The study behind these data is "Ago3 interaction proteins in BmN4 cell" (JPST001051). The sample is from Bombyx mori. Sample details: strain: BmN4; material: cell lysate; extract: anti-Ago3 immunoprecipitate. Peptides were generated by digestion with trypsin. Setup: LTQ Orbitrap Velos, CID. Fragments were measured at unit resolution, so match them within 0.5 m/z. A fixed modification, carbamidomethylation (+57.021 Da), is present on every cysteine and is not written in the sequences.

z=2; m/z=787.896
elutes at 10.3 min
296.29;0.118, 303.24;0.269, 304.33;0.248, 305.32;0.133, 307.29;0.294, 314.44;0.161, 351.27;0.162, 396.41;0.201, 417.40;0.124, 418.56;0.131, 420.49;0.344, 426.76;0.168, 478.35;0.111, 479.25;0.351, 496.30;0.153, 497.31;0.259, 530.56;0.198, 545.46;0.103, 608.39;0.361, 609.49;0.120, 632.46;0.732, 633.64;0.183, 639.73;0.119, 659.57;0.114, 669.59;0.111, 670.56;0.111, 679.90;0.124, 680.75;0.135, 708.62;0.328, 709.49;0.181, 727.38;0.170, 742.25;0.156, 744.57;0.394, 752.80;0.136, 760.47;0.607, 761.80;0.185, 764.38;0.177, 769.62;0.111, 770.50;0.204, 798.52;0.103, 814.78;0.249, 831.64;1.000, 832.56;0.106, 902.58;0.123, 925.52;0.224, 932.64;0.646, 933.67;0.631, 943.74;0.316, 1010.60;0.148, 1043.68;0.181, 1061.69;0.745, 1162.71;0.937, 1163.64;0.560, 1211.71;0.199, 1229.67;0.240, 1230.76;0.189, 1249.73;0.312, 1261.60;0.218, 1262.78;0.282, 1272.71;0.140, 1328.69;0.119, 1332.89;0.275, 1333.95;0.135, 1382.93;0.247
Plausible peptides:
1. QNAVTETAQSQIER | confident, 99%
Modifications: none; Order not fixed by the main ion series: Q1-N2, E13-R14
Peak identities: 304.33 is y2; 417.40 is y3; 545.46 is y4; 632.46 is y5; 760.47 is y6; 831.64 is y7; 932.64 is y8; 1061.69 is y9; 1162.71 is y10; 1332.89 is y12; 314.44 is b3; 744.57 is b7; 943.74 is b9; 1043.68 is y9-18; 296.29 is b3-18; 396.41 is b4-17; 497.31 is b5-17; 727.38 is b7-17; 798.52 is b8-17; 925.52 is b9-18; 633.64 is y5 M+1; 832.56 is y7 M+1; 1163.64 is y10 M+1; 1333.95 is y12 M+1